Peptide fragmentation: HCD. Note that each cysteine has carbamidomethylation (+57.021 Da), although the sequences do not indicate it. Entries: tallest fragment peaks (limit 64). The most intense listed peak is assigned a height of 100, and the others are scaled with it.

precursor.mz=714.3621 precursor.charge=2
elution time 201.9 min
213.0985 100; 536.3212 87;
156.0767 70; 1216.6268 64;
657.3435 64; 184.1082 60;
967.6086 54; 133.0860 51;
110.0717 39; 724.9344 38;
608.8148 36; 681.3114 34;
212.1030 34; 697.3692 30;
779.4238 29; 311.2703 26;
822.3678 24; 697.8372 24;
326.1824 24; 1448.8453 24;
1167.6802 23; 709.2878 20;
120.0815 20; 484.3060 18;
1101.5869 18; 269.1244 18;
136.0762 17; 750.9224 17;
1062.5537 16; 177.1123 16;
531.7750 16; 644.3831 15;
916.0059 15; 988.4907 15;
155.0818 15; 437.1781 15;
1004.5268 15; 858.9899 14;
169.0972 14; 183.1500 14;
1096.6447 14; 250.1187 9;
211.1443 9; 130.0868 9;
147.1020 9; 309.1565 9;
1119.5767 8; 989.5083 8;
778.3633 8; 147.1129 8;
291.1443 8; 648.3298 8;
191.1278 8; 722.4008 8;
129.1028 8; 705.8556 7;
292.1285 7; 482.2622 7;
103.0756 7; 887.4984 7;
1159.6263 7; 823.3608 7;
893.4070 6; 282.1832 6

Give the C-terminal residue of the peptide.
The residue is histidine (H).

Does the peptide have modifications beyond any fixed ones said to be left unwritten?
No, nothing to report.

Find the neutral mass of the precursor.
Result 1426.710 Da; calc: (m/z − 1.00728) × 2.

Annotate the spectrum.
156.0767 -> y_1, 213.0985 -> y_2, 326.1824 -> y_3, 536.3212 -> y_5, 722.4008 -> y_6, 779.4238 -> y_7, 1062.5537 -> y_9, 531.7750 -> y_9(2+), 1119.5767 -> y_10, 1216.6268 -> y_11, 608.8148 -> y_11(2+), 657.3435 -> y_12(2+), 212.1030 -> b_2, 309.1565 -> b_3, 291.1443 -> b_3-H2O, 292.1285 -> b_3-NH3, 184.1082 -> a_2, 705.8556 -> precursor-NH3(2+), 155.0818 -> internal PG, 183.1500 -> internal PL-CO, 211.1443 -> internal PL, 681.3114 -> internal PGPWGW, 110.0717 -> immonium H

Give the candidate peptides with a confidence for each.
{"NPPGPWGWPLIGH": 0.99}

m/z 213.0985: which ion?
Ion y_2 is the peak at m/z 213.0985: the last 2 residues (GH), charge 1+.

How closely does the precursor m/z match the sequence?
By calculation the m/z is 714.3646, which means an error of -3.5 ppm.

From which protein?
Cytochrome P450 1A1 (CYP1A1, P04798), residues 39 to 51.